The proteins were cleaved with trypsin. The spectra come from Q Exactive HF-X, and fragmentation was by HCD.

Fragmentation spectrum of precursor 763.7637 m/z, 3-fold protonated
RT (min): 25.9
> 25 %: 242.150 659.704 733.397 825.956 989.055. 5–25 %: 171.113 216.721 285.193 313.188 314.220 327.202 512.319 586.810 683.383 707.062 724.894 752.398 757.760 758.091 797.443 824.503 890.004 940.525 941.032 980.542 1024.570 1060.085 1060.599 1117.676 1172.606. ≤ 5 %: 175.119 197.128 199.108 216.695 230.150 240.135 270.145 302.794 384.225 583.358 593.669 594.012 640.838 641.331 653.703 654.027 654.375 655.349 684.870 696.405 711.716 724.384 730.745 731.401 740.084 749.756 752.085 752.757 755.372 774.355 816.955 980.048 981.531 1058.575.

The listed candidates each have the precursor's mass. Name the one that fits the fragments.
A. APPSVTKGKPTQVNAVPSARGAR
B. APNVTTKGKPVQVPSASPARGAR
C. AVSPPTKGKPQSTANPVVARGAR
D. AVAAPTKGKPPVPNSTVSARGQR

(D)
Matched b and y ion counts: 1 for A, 1 for B, 3 for C and 18 for D.

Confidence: 99%
Labelled peaks: 171.113 -> b(2), 175.119 -> y(1), 197.128 -> PV internal, 199.108 -> PT internal, 230.150 -> TK internal, 240.135 -> AAP internal, 242.150 -> b(3), 270.145 -> APT internal, 285.193 -> a(4), 313.188 -> b(4), 314.220 -> KGK internal, 327.202 -> PTK internal, 384.225 -> PTKG internal, 512.319 -> PTKGK internal, 586.810 -> y(11)++, 683.383 -> y(20)+++, 684.870 -> y(13)++, 696.405 -> b(8), 707.062 -> y(21)+++, 733.397 -> y(14)++, 740.084 -> y(22)+++, 757.760 -> p-H2O+++, 758.091 -> p-NH3+++, 797.443 -> y(15)++, 816.955 -> y(16)-H2O++, 824.503 -> b(9), 825.956 -> y(16)++, 890.004 -> y(17)++, 940.525 -> y(18)++, 941.032 -> y(18)++ 13C, 980.048 -> y(19)-H2O++, 980.542 -> y(19)-NH3++, 989.055 -> y(19)++, 1024.570 -> y(20)++, 1060.085 -> y(21)++, 1117.676 -> b(12), 1172.606 -> y(11)